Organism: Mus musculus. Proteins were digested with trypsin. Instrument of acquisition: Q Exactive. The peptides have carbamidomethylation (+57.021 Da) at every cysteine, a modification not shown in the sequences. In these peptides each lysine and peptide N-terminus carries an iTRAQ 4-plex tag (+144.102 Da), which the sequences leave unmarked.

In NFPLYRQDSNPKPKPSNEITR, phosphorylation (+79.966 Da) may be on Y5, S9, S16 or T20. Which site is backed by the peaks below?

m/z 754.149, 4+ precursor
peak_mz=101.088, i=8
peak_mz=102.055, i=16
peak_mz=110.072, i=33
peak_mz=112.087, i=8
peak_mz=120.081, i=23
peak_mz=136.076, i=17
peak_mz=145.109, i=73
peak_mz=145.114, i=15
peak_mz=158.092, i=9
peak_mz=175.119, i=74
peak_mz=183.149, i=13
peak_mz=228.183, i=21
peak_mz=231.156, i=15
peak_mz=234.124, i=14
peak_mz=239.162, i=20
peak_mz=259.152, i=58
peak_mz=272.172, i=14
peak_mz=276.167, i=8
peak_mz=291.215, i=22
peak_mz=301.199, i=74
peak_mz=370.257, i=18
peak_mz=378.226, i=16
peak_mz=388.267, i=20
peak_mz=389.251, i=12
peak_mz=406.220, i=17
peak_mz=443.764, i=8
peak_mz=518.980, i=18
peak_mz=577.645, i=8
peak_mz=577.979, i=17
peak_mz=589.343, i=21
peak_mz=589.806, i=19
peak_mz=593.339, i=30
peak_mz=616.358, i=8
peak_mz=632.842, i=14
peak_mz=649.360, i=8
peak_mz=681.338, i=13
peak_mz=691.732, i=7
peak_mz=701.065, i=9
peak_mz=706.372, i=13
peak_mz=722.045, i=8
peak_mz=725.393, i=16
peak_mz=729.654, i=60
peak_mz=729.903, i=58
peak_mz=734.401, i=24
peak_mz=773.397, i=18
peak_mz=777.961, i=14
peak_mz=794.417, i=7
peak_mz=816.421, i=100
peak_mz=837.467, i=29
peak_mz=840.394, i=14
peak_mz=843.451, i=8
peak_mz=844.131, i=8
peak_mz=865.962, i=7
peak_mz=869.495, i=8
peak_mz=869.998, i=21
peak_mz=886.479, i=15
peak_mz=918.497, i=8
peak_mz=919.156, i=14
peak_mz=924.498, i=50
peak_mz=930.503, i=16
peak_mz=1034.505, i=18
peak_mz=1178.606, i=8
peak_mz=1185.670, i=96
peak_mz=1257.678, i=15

Putting the modification on S9 matches b8++ at 589.806 and b8 at 1178.606; putting it on Y5 does not. S9 fits y9++ at 593.339, y7 at 816.421 and y9 at 1185.670; the alternative, S16, fails to. The ions y9++ at 593.339, y7 at 816.421 and y9 at 1185.670 fit S9 and not T20. S9 carries the modification: NFPLYRQDS(+79.97)NPKPKPSNEITR.

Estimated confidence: 99%
Peak annotations: immonium E 102.055; immonium R-NH3 112.087; immonium F 120.081; immonium Y 136.076; tag ion 145.109; y1-NH3 158.092; y1 175.119; a1 231.156; b1 259.152; y2 276.167; internal PK 370.257; a2 378.226; y3 389.251; b2 406.220; y11+++ 518.980; b8++ 589.806; y9++ 593.339; b4 616.358; b10-H3PO4++ 681.338; prec-H3PO4++++ 729.654; prec-H3PO4++++ iso1 729.903; internal PLYRQD 773.397; y11++ 777.961; y7 816.421; b12-H3PO4++ 865.962; y13-H3PO4++ 869.495; b8 1178.606; y9 1185.670